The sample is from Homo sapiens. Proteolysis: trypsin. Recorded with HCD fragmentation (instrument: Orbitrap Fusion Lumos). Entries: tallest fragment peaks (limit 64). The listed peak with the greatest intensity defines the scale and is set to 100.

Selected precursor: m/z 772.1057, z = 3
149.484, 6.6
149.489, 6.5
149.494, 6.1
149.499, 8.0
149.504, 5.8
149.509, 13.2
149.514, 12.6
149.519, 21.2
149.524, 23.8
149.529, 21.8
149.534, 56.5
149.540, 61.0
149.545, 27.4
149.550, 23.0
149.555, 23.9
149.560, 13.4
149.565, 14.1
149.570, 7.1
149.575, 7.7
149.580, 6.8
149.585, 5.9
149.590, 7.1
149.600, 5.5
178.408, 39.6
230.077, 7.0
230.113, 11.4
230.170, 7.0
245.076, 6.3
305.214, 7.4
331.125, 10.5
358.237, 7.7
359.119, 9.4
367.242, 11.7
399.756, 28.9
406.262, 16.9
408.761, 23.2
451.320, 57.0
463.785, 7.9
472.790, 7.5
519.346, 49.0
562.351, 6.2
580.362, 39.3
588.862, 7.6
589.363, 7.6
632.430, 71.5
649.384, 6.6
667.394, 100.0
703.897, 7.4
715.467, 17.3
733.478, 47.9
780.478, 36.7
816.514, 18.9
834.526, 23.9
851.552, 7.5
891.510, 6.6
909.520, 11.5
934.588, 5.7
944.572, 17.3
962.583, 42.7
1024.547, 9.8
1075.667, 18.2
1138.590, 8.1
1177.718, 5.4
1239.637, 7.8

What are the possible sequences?
(tmtpro)-TILTTQLTNDELSEK(tmtpro), probability 99%

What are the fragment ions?
667.39 -> y3+ | 632.43 -> b3+ | 451.32 -> y1+ | 519.35 -> b2+ | 733.48 -> b4+ | 962.58 -> b6+ | 580.36 -> y2+ | 780.48 -> y4+ | 834.53 -> b5+ | 816.51 -> b5-H2O+ | 1075.67 -> b7+ | 715.47 -> b4-H2O+ | 944.57 -> b6-H2O+ | 406.26 -> b1+ | 909.52 -> y5+ | 230.11 -> int. TQ | 331.13 -> int. TND | 1024.55 -> y6+ | 359.12 -> int. NDE | 1138.59 -> y7+ | 1239.64 -> y8+ | 305.21 -> tag ion | 230.08 -> int. ND | 649.38 -> y3-H2O+ | 891.51 -> y5-H2O+ | 245.08 -> int. DE | 562.35 -> y2-H2O+ | 934.59 -> a6+

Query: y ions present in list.
y1, y2, y3, y4, y5, y6, y7 and y8.